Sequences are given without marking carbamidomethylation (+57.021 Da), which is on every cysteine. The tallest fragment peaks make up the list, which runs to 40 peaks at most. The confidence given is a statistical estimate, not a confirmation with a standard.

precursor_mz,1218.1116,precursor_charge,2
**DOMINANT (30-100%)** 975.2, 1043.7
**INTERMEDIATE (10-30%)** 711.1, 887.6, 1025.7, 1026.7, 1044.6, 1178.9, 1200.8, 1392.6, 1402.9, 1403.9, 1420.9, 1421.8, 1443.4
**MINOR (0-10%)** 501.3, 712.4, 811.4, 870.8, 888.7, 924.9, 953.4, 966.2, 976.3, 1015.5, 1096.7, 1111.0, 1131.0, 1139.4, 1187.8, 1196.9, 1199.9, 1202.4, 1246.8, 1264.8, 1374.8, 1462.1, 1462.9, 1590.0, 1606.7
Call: GTGGVDTAAVADVYDISNIDRIGR (0.90)
Modifications: none; Formula: C102H167N31O38; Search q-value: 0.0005; Precursor neutral mass: 2434.209 Da
Annotated peaks: y4+ 501.3, y9+ 1043.7, y12+ +VYD 1420.9, y12++ 711.1, y14+ +AD 1606.7, y18++ 975.2, y22++ 1139.4, b12+ 1015.5, b15+ +VYD 1392.6, y9-H2O+ 1025.7, y12-H2O+ 1402.9, y12-NH3+ 1403.9, y14-NH3+ 1590.0, y18-H2O++ 966.2, b10-H2O+ 811.4, b15-H2O+ 1374.8, y9-H2O+ 13C 1026.7, y9+ 13C 1044.6, y12+ 13C 1421.8

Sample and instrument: The protein sample was treated with trypsin for digestion. Fragment masses are of low resolution, good to about 0.5 m/z.